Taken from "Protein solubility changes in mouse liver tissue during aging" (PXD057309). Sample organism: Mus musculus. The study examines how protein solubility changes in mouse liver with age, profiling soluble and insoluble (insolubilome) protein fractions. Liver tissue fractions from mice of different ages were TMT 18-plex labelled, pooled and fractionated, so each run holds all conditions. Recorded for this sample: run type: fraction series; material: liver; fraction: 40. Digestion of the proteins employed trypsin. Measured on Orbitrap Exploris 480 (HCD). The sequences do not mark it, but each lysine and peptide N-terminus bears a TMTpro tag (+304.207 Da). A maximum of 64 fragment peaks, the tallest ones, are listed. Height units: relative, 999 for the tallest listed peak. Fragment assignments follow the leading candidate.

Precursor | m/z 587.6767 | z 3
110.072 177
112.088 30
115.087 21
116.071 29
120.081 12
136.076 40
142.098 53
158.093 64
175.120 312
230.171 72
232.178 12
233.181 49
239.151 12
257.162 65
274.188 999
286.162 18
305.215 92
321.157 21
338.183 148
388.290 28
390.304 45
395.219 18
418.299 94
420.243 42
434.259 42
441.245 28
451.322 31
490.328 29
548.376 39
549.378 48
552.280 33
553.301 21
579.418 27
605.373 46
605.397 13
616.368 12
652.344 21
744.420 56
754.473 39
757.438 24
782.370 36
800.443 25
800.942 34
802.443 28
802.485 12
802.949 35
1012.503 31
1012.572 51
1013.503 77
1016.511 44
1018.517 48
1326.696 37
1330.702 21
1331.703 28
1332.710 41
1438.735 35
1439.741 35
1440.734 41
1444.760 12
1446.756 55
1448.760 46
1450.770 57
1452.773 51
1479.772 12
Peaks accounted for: y1 175.120; y2 274.188; y4 552.280; y6 782.370; b1 418.299; b3^2 490.328; b5^2 605.373; b7^2 744.420; y1-NH3 158.093; y2-NH3 257.162; y8-NH3 1326.696; a1 390.304; Imm-R-NH3 112.088; Imm-Y 136.076; intact tag 305.215
Likeliest peptide: LKETEYDVR
Match confidence: very high, 98%
Other candidates: none
Modifications: only the fixed ones; Monoisotopic mass: 1759.9965 Da; Share of listed intensity explained: 51%; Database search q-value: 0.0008; Protein match: Arginase-1 (Arg1, Q61176); Residues: 40-48; Residues whose order the peaks leave open: K2-E3, T4-E5, Y6-D7